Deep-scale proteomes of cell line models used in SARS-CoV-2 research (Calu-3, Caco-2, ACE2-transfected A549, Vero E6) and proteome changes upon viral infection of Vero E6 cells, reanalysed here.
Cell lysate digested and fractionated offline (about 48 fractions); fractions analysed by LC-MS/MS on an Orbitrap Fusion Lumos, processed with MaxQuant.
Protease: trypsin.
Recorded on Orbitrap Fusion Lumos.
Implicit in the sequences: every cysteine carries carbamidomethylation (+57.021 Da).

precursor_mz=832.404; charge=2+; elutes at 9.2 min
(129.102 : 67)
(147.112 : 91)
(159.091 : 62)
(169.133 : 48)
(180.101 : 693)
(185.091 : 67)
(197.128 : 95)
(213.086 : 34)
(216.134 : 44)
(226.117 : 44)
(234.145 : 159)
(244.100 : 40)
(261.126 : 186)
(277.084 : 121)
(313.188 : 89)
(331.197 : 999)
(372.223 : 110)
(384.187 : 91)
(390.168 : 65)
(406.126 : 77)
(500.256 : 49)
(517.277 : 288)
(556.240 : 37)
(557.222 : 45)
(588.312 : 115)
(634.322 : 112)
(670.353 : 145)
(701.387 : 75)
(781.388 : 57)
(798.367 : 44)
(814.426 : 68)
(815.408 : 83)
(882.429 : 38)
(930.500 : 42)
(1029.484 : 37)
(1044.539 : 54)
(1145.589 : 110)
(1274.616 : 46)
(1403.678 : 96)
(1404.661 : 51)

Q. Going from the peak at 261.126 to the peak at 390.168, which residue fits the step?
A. Observed 129.042, residue mass 129.043, matched to glutamate (E).

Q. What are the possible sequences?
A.
1) IM(+15.99)EETNTQIAWPSK | 99%

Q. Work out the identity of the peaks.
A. y1-H2O (129.102), y1 (147.112), imm. W (159.091), internal-PS (185.091), b2-CH4SO (197.128), y2-H2O (216.134), y2 (234.145), b2 (261.126), internal-M(+15.99)E (277.084), y3-H2O (313.188), y3 (331.197), b3 (390.168), internal-M(+15.99)EE (406.126), y4 (517.277), y5 (588.312), y8 (930.500), y9 (1044.539), y10 (1145.589), y12 (1403.678)

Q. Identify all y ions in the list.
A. y1, y2, y3, y4, y5, y8, y9, y10 and y12.

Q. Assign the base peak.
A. m/z 331.197 represents y3, namely the last 3 residues (PSK), charge 1+.